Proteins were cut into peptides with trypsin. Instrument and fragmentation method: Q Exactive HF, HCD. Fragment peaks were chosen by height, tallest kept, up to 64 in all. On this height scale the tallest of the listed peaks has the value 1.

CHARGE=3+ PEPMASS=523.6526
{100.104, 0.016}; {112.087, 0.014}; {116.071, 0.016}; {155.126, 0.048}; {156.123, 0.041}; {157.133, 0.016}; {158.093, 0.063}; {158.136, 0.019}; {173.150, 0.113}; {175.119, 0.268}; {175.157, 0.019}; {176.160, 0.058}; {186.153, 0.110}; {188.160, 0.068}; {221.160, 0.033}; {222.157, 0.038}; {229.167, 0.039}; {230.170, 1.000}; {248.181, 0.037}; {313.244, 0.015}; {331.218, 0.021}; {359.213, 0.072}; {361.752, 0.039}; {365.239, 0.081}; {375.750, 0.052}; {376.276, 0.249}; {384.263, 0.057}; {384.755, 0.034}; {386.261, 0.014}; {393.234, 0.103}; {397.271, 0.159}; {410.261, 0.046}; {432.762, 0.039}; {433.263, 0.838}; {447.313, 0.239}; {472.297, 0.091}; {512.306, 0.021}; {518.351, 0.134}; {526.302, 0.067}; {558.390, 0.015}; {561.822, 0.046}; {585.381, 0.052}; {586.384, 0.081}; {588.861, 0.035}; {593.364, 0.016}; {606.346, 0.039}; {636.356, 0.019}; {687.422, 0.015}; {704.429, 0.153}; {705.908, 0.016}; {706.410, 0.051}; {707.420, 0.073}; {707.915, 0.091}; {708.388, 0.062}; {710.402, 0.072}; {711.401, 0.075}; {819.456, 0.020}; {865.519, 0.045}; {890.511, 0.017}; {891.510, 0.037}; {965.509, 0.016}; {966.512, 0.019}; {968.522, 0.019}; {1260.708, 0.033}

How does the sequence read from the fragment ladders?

The uncharged mass of the precursor at m/z 523.6526 (3+) is 1567.936 Da.

y series, read from the C-terminus, starting from water plus a proton (19.018):
y1 376.276: +357.258 = K(+229.16)
y2 447.313: +71.037 = A
y3 518.351: +71.038 = A
y4 704.429: +186.078 = W
y5 819.456: +115.027 = D
What remains between the final y ion and the whole peptide (MH+)? 749.49 = possibly K(+229.16) + Y, after taking off the terminal +229.16 (order not shown)

b series (read from the N-terminus; start 1.007, a proton):
b1 393.234: +392.227 = Y with the terminal +229.16
b3 865.519: +472.285 = possibly D + K(+229.16) (order not shown)

Between the cleavages of b 393.234 and y 819.456, by the precursor mass: 357.26 = K(+229.16)

The peptide assignment is [TMT6plex]-YK[TMT6plex]DWAAK[TMT6plex], for which the calculated mass is 1567.933 Da.

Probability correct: 0.99
Assigned peaks:
230.17 → tag ion
433.26 → b3++
376.28 → y1
447.31 → y2
704.43 → y4
518.35 → y3
393.23 → b1
365.24 → a1
526.30 → b4++
375.75 → b2++
561.82 → b5++
865.52 → b3
588.86 → y6++
819.46 → y5